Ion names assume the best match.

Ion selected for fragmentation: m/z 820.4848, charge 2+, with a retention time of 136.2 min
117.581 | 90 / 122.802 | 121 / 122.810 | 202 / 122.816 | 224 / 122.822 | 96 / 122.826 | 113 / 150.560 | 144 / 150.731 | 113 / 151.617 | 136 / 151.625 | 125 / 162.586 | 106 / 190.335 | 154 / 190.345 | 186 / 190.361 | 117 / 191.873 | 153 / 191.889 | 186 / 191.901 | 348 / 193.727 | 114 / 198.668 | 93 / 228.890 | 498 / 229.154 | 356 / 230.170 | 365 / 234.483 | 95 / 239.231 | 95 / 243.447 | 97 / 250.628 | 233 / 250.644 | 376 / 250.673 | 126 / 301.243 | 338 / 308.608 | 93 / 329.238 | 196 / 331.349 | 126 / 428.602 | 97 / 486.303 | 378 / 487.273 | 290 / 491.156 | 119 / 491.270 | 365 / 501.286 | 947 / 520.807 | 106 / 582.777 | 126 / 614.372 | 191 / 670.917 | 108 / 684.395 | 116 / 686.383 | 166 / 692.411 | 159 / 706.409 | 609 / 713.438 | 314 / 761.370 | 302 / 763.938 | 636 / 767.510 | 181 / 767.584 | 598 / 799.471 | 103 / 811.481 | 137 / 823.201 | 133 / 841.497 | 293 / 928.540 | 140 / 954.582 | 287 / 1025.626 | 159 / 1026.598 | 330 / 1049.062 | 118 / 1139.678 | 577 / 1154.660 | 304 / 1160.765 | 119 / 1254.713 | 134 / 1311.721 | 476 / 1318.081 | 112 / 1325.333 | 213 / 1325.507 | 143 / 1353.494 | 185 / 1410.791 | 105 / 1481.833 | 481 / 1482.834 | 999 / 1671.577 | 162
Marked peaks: y2 229.154, tag ion 230.170, a1 301.243, b1 329.238, y4 486.303, b3 501.286, b4 614.372, y6 686.383, b11^2+ 706.409, b5 713.438, y7 799.471, precursor-H2O^2+ 811.481, b6 841.497, b7 954.582, b8 1025.626, y9 1026.598, y10 1139.678, b9 1154.660, y11 1254.713, y12 1311.721
What it could be: {"[TMT6plex]-VGDIVQIAETRPL": "99%"}
Formula: C70[13C]4H127N18[15N]O22
Theoretical neutral mass: 1638.9508 Da
Precursor mass error: +2.6 ppm
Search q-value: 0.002
Taxon: Lacticaseibacillus rhamnosus
Neutral mass: 1638.955 Da
Cleavage: one end was not made by the enzyme
Order not shown by the fragments: T10-R11, P12-L13

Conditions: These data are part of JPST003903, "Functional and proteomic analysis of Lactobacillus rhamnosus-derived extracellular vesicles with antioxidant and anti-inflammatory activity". Organism: Lacticaseibacillus rhamnosus. The sample: strain: BS-Pro-8 (KCTC 15876BP); material: bacterial vesicles (extracellular vesicles and cell-derived vesicles, pooled); method: TMT 6-plex, nano-LC C18, Orbitrap Exploris 480; tmt channels: extracellular vesicles and cell-derived vesicles. For digestion, trypsin was used. Precursor fragmentation: HCD.